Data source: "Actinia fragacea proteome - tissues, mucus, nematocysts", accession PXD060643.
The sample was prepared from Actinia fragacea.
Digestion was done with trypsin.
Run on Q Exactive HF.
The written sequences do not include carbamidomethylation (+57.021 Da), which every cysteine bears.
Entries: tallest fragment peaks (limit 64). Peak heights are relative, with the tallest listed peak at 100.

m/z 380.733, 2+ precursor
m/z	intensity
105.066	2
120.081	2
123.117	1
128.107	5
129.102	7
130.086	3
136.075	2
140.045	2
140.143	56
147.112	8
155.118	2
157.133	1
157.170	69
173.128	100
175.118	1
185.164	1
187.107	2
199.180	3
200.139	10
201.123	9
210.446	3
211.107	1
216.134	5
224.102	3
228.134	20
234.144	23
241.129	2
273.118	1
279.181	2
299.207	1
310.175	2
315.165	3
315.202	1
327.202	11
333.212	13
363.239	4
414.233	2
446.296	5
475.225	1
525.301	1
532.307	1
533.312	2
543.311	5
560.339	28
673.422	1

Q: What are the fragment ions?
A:
ion	m/z
y1	147.112
y2	234.144
y3	333.212
y4	446.296
y5	560.339
y6	673.422
b2	201.123
b3	315.165
y1-H2O	129.102
y1-NH3	130.086
y2-H2O	216.134
y3-H2O	315.202
y5-NH3	543.311
a2	173.128
int VS	187.107
int IN-CO	200.139
int IN	228.134
int NLV	327.202
int NLVS	414.233

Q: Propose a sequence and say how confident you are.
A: {"SINLVSK": "99%"}

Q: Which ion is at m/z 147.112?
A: m/z 147.112 corresponds to y1, i.e. the last residue (K), charge 1+.

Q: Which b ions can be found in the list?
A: b2 and b3.